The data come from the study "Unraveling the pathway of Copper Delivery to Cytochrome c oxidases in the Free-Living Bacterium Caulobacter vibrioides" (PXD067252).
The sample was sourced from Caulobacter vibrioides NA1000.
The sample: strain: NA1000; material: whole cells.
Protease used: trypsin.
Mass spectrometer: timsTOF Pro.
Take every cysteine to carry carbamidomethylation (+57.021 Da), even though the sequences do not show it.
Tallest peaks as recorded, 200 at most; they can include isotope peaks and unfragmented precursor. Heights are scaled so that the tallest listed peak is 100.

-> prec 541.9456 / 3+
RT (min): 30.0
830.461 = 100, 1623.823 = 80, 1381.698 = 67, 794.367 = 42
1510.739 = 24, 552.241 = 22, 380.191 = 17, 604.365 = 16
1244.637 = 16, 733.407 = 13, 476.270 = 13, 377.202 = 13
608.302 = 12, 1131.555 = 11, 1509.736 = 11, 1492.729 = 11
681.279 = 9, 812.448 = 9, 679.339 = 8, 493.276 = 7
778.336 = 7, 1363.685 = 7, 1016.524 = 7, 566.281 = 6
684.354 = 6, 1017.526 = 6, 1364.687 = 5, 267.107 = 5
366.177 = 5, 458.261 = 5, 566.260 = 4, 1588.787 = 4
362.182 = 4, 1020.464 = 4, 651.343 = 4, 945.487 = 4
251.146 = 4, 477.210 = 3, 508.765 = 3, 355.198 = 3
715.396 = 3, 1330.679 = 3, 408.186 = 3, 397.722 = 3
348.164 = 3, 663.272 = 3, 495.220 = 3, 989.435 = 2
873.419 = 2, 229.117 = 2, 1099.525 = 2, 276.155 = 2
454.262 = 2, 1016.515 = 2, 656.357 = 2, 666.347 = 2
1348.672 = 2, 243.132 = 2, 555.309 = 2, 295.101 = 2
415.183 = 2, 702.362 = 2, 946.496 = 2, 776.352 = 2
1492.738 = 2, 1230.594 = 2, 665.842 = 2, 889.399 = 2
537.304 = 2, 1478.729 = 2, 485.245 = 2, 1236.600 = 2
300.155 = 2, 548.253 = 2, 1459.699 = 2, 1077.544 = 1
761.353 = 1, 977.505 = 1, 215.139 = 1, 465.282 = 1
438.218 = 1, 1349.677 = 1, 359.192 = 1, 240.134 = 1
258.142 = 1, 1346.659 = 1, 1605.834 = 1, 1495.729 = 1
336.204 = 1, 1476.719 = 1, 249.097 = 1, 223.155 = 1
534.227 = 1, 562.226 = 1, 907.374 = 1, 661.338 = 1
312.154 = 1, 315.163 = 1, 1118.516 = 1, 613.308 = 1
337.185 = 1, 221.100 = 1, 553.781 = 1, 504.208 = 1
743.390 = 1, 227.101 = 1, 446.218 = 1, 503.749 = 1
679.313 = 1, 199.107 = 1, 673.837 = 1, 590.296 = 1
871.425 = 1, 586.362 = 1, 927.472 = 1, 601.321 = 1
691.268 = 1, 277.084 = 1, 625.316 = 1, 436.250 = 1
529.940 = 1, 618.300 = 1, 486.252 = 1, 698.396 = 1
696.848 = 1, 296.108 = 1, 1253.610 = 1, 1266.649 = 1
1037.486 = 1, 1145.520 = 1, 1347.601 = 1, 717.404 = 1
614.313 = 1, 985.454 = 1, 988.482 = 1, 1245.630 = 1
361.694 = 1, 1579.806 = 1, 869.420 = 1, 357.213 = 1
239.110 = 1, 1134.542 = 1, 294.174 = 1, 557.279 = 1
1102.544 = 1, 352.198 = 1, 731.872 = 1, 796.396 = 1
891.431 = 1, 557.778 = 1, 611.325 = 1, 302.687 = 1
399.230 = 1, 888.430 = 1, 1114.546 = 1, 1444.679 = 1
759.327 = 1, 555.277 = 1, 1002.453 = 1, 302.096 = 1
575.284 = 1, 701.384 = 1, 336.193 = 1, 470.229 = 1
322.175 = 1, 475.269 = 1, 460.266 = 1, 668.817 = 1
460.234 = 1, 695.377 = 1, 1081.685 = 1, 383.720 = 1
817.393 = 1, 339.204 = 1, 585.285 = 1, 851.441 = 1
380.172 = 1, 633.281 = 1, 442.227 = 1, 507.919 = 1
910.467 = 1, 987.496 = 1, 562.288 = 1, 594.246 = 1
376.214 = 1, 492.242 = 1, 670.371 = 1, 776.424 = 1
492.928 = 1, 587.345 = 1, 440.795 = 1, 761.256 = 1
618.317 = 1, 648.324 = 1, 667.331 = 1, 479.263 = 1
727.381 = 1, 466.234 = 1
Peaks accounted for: y2 at 276.155; y3 at 377.202; y4 at 476.270; y5 at 604.365; y5(2+) at 302.687; y6 at 733.407; y7 at 830.461; y8 at 945.487; y9 at 1016.524; y9(2+) at 508.765; y10 at 1131.555; y10(2+) at 566.281; y11 at 1244.637; y12 at 1381.698; y13 at 1510.739; b2 at 243.132; b3 at 380.191; b4 at 493.276; b5 at 608.302; b6 at 679.339; b7 at 794.367; b9 at 1020.464; b12 at 1348.672; y2-18 at 258.142; y3-18 at 359.192; y4-18 at 458.261; y5-17 at 587.345; y5-17(2+) at 294.174; y6-18 at 715.396; y7-18 at 812.448; y8-18 at 927.472; y10-18(2+) at 557.279; y12-18 at 1363.685; y13-18 at 1492.729; b3-18 at 362.182; b4-18 at 475.269; b5-18 at 590.296; b7-18 at 776.352; b9-18 at 1002.453; b11-17 at 1230.594; b13-18 at 1459.699; a2 at 215.139; a3 at 352.198; a4 at 465.282; a6 at 651.343; p at 1623.823; internal PE-28 at 199.107; internal PE at 227.101; internal LD at 229.117; internal EH-18 at 249.097; internal EH at 267.107; internal LDA at 300.155; internal DAD at 302.096; internal PEK-18 at 337.185; internal EKV-18 at 339.204; internal PEK at 355.198; internal EKV at 357.213; internal HLD at 366.177; internal LDAD at 415.183; internal PEKV at 454.262; internal EHLD at 495.220; internal PEKVT at 555.309; internal PEKVTE at 684.354; y10-18(2+) iso1 at 557.778; y8 iso1 at 946.496; y9 iso1 at 1017.526; y11 iso1 at 1245.630; b12 iso1 at 1349.677; y12-18 iso1 at 1364.687
Candidates:
1. IEHLDADPEKVTEK (confidence 0.99)
Mods: none | Molecular formula: C70H114N18O26 | Monoisotopic mass: 1622.8152 Da | Precursor error: -0.1 ppm | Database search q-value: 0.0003 | Taxon: Caulobacter vibrioides | Measured neutral mass: 1622.815 Da | Order not fixed by the main ion series: E13-K14